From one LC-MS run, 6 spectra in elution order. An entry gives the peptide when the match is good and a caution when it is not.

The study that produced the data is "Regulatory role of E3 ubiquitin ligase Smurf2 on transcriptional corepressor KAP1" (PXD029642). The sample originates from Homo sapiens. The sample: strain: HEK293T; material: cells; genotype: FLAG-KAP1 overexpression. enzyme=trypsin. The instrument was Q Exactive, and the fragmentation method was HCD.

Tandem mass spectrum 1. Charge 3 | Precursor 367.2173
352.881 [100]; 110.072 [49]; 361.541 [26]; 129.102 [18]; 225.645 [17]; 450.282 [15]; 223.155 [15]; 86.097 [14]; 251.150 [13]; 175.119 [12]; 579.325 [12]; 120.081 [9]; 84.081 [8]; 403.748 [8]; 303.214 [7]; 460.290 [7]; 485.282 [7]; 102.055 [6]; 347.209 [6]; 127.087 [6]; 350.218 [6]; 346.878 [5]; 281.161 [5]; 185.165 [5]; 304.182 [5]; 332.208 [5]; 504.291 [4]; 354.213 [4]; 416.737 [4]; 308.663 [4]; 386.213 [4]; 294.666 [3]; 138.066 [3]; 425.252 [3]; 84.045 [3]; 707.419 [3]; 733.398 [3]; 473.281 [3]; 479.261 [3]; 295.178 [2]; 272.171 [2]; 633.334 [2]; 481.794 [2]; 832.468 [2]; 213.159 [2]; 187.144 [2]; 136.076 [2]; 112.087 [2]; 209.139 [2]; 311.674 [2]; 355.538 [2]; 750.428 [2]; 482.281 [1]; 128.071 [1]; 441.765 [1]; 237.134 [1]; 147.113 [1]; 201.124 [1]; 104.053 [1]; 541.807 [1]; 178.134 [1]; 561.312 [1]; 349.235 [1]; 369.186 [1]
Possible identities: {"HIVK(+43.01)EFKR": "very likely"}
PTMs: carbamylation on K4 | Residues the ladder does not order: none
Interpreted peaks: 175.119 y1, 303.214 y2, 450.282 y3, 225.645 y3(2+), 579.325 y4, 750.428 y5, 425.252 y6(2+), 481.794 y7(2+), 251.150 b2, 350.218 b3, 561.312 y4-H2O, 281.161 y4-H2O(2+), 733.398 y5-NH3, 832.468 y6-NH3, 416.737 y6-NH3(2+), 473.281 y7-NH3(2+), 332.208 b3-H2O, 504.291 b4-NH3, 633.334 b5-NH3, 223.155 a2, 361.541 precursor-NH3(3+), 185.165 internal IV-CO, 213.159 internal IV, 84.045 immonium E-H2O, 84.081 immonium K-NH3, 86.097 immonium L/I, 102.055 immonium E, 110.072 immonium H, 112.087 immonium R-NH3, 120.081 immonium F

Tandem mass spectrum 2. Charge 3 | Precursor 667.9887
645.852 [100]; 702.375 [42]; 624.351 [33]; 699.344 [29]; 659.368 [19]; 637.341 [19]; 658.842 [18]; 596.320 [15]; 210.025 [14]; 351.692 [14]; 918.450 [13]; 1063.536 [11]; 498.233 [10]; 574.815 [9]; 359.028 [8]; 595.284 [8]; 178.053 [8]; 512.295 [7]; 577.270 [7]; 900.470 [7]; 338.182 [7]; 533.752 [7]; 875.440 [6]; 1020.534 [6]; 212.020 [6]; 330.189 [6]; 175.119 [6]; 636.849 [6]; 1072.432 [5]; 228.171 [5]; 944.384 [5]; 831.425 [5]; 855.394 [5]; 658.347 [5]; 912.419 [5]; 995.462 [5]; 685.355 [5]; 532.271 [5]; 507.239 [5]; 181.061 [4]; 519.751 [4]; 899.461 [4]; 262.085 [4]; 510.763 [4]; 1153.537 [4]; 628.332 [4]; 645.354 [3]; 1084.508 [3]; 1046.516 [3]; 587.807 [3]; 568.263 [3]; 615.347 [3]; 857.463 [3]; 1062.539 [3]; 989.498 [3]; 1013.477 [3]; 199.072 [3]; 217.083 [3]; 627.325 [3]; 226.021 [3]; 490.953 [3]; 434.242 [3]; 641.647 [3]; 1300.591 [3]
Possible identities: {"ELHNTPYGTASEPSEK(+43.01)AK": "long shot", "ELHNTPYGTASEPSEKAK(+43.01)": "long shot"}
The doubt is over which residue is modified.
Interpreted peaks, taking the likeliest candidate: 702.375 y6, 351.692 y6(2+), 831.425 y7, 918.450 y8, 989.498 y9, 595.284 b5, 855.394 b7, 912.419 b8, 1013.477 b9, 507.239 b9(2+), 1084.508 b10, 1300.591 b12, 685.355 y6-NH3, 577.270 b5-H2O, 995.462 b9-H2O, 498.233 b9-H2O(2+), 533.752 b10-H2O(2+), 1153.537 b11-H2O

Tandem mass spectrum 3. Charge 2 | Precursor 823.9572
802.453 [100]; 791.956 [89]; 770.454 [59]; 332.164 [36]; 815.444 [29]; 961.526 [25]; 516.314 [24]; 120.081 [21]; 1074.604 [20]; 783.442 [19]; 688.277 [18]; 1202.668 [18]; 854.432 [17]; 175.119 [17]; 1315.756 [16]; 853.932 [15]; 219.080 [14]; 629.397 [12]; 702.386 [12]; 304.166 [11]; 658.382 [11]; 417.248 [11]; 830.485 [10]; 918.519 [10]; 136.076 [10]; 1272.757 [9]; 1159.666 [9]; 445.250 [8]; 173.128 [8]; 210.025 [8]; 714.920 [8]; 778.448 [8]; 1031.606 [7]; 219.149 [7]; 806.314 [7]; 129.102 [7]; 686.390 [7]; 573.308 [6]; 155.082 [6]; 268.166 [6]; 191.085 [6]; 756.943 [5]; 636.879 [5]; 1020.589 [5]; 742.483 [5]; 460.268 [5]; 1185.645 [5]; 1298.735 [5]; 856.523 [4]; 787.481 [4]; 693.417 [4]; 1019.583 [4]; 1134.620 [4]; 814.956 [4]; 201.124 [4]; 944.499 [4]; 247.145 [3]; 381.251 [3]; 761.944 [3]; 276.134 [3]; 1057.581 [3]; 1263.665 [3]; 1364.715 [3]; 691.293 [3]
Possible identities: {"M(+15.99)AILQIMKELNK(+43.01)R": "very likely"}
PTMs: oxidation on M1 and carbamylation on K12 | Residues the ladder does not order: M1-A2, E9-L10, N11-K12
Interpreted peaks: 175.119 y1, 460.268 y3, 702.386 y5, 830.485 y6, 961.526 y7, 1074.604 y8, 1202.668 y9, 1315.756 y10, 658.382 y10(2+), 714.920 y11(2+), 219.080 b2, 332.164 b3, 445.250 b4, 573.308 b5, 686.390 b6, 944.499 y7-NH3, 1057.581 y8-NH3, 1185.645 y9-NH3, 1298.735 y10-NH3, 155.082 b2-CH4SO, 268.166 b3-CH4SO, 381.251 b4-CH4SO, 191.085 a2, 304.166 a3, 791.956 precursor-CH4SO(2+), 814.956 precursor-H2O(2+), 815.444 precursor-NH3(2+)

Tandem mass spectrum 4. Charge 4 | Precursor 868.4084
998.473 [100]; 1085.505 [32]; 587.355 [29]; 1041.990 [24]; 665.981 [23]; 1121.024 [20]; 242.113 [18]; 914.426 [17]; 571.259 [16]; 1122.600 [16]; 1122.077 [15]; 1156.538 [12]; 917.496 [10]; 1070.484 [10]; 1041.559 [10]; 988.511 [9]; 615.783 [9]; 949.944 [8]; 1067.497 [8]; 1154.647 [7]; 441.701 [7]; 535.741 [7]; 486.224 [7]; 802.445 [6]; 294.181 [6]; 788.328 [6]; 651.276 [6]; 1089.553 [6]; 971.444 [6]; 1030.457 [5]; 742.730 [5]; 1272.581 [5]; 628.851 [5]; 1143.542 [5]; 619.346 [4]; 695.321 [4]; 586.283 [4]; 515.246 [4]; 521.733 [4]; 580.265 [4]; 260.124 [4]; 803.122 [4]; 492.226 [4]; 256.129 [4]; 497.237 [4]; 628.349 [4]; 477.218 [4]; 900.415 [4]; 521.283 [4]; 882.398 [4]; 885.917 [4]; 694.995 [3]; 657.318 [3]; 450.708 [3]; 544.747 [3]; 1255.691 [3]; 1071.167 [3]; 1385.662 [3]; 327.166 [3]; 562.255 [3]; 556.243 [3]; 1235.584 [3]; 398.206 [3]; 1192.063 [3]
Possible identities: {"STAPSAAAS(+27.99)ASASAAASSPAGGGAEALELLEHC(+57.02)GVC(+57.02)R": "long shot", "STAPSAAASAS(+27.99)ASAAASSPAGGGAEALELLEHC(+57.02)GVC(+57.02)R": "long shot", "STAPSAAASASAS(+27.99)AAASSPAGGGAEALELLEHC(+57.02)GVC(+57.02)R": "long shot"}
The doubt is over which residue is modified.
Interpreted peaks, taking the likeliest candidate: 651.276 y5, 788.328 y6, 1030.457 y8, 1143.542 y9, 1272.581 y10, 1385.662 y11, 885.917 y16(2+), 914.426 y17(2+), 949.944 y18(2+), 998.473 y19(2+), 665.981 y19(3+), 1041.990 y20(2+), 694.995 y20(3+), 1085.505 y21(2+), 1121.024 y22(2+), 1156.538 y23(2+), 1192.063 y24(2+), 1235.584 y25(2+), 900.415 y28(3+), 1071.167 y34(3+), 260.124 b3, 515.246 b6, 586.283 b7, 657.318 b8, 242.113 b3-H2O, 497.237 b6-H2O, 1070.484 b13-H2O, 256.129 internal APS, 327.166 internal APSA, 398.206 internal PSAAA

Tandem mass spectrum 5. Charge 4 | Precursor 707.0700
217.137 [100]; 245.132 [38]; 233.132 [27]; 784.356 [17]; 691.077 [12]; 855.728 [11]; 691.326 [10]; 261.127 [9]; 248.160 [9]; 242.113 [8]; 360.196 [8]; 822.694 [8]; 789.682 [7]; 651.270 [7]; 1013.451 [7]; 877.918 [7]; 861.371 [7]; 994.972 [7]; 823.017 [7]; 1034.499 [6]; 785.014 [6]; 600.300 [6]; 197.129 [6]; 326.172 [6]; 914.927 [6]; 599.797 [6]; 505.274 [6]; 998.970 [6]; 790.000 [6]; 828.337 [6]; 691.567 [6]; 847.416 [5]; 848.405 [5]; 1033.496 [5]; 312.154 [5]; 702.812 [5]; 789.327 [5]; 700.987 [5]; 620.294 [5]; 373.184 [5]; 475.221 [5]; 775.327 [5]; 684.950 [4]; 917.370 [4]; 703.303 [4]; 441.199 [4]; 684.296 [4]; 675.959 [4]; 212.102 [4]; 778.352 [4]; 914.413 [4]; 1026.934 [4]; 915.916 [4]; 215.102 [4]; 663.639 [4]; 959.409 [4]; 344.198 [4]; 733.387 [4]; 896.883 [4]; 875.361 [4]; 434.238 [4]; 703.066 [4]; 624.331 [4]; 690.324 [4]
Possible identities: {"M(+15.99)IVDPVEPHGEMKFQWDLNAWTK with a calcium ion in place of two protons (+37.947 Da) (unlocalised)": "long shot"}
Interpreted peaks: 248.160 y2, 434.238 y3, 505.274 y4, 847.416 y7, 1033.496 y8, 1013.451 y16(2+), 675.959 y16(3+), 784.356 y19(3+), 822.694 y20(3+), 855.728 y21(3+), 261.127 b2, 360.196 b3, 475.221 b4, 1034.499 b9, 896.883 b15(2+), 197.129 b2-CH4SO, 233.132 a2, 691.077 precursor-CH4SO(4+), 702.812 precursor-NH3(4+), 312.154 internal VDP, 326.172 internal PVE, 441.199 internal DPVE, 691.326 precursor-CH4SO(4+) 13C, 703.066 precursor-NH3(4+) 13C

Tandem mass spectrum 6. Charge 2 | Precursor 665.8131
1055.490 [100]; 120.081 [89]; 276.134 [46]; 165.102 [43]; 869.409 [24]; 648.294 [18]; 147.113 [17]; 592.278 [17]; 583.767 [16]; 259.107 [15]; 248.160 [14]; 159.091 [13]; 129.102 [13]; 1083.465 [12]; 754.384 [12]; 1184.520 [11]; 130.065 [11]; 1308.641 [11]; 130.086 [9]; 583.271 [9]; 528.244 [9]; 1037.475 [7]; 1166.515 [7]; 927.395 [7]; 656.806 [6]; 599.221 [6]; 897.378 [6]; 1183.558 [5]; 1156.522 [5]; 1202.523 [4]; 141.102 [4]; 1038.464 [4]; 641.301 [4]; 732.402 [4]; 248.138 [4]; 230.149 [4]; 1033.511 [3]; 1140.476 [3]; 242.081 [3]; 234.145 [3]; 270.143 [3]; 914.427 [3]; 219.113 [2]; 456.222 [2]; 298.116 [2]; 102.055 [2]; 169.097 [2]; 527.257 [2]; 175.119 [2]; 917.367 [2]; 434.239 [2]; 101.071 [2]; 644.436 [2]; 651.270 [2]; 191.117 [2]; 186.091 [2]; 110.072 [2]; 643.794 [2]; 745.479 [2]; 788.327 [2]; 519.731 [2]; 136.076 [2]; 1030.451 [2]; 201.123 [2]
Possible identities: {"FQWDLNAWTK and a sodium ion in place of a proton (+21.982 Da), position not fixed by the fragments": "very likely"}
Interpreted peaks: 147.113 y1, 248.160 y2, 434.239 y3, 732.402 y6, 869.409 y7, 1055.490 y8, 528.244 y8(2+), 1183.558 y9, 592.278 y9(2+), 276.134 b2, 599.221 b4, 897.378 b7, 1083.465 b8, 1184.520 b9, 129.102 y1-H2O, 130.086 y1-NH3, 230.149 y2-H2O, 1037.475 y8-H2O, 1038.464 y8-NH3, 519.731 y8-NH3(2+), 583.271 y9-H2O(2+), 583.767 y9-NH3(2+), 259.107 b2-NH3, 248.138 a2, 1156.522 a9, 656.806 precursor-H2O(2+), 101.071 immonium Q, 120.081 immonium F, 159.091 immonium W